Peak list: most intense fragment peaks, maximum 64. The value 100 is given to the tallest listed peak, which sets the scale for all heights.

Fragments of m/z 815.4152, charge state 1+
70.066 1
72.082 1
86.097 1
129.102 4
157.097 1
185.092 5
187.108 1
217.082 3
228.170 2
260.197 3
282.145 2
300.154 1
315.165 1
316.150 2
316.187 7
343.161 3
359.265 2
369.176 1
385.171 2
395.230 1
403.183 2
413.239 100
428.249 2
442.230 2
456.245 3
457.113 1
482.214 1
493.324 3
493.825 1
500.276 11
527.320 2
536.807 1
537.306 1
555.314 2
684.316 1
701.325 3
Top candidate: SEVSPPSL
Certainty: secure, 98%
Mods: none; Formula: C35H58N8O14; Monoisotopic mass: 814.4072 Da; Error: +0.8 ppm; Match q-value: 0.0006; From protein: Serine/threonine-protein kinase 10 (STK10, O94804); Organism: Homo sapiens; Neutral mass: 814.408 Da; Residues whose order the peaks leave open: S1-E2, P6-S7
Ion assignments:
y_3: 316.187
y_4: 413.239
y_5: 500.276
b_2: 217.082
b_3: 316.150
b_4: 403.183
b_7: 684.316
y_4-H2O: 395.230
b_4-H2O: 385.171
int SP-CO: 157.097
int SP: 185.092
int VS: 187.108
int SPP: 282.145
int SPPS: 369.176
imm P: 70.066
imm V: 72.082
imm L/I: 86.097

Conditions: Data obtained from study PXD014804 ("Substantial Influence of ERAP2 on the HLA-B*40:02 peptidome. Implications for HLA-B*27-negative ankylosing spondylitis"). Origin (species): Homo sapiens. No protease was added before measurement. Acquisition details: instrument Q Exactive, fragmentation HCD.